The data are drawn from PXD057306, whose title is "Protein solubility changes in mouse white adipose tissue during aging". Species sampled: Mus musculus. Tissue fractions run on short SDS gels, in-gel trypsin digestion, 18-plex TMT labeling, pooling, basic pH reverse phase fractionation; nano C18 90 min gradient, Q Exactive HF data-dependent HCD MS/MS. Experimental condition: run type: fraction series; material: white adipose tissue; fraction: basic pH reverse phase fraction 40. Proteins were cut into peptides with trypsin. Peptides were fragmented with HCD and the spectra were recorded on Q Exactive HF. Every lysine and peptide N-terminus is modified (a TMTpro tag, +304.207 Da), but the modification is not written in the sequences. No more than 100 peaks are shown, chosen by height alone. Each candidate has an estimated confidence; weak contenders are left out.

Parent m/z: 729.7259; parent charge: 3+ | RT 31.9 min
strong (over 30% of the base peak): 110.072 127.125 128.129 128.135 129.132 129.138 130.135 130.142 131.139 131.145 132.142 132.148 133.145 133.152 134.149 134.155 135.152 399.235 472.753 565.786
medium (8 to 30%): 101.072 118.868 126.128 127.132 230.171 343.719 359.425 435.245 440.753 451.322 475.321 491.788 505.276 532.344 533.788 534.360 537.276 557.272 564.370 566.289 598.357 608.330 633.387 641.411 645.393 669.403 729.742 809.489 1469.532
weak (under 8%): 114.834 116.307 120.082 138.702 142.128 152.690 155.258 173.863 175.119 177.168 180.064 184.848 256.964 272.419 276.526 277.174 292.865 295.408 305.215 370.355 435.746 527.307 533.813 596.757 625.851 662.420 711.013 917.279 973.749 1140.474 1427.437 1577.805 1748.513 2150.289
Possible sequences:
  LNHQM[Oxidation]EGLAFQM[Oxidation]K (very strong, 99%)
Precursor error: +3.9 ppm | Bonds covered: 8 of 12 | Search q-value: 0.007 | Protein's organism: Mus musculus | Observed mass: 2186.156 Da | Order taken from the database: L1-N2, L8-Q11
Annotated peaks: imm(Q) at 101.072; imm(H) at 110.072; imm(F) at 120.082; reporter ion at 126.128; reporter ion at 127.125; reporter ion at 127.132; reporter ion at 128.129; reporter ion at 128.135; reporter ion at 129.132; reporter ion at 129.138; reporter ion at 130.135; reporter ion at 130.142; reporter ion at 131.139; reporter ion at 131.145; reporter ion at 132.142; reporter ion at 132.148; reporter ion at 133.145; reporter ion at 133.152; reporter ion at 134.149; reporter ion at 134.155; reporter ion at 135.152; whole tag at 305.215; b4++ at 399.235; y1 at 451.322; b5++ at 472.753; b2 at 532.344; y2-CH4SO at 534.360; b6++ at 537.276; b7-NH3++ at 557.272; b7++ at 565.786; b7++ iso1 at 566.289; y2 at 598.357; a3 at 641.411; y3-CH4SO at 662.420; b3 at 669.403; y4-CH4SO at 809.489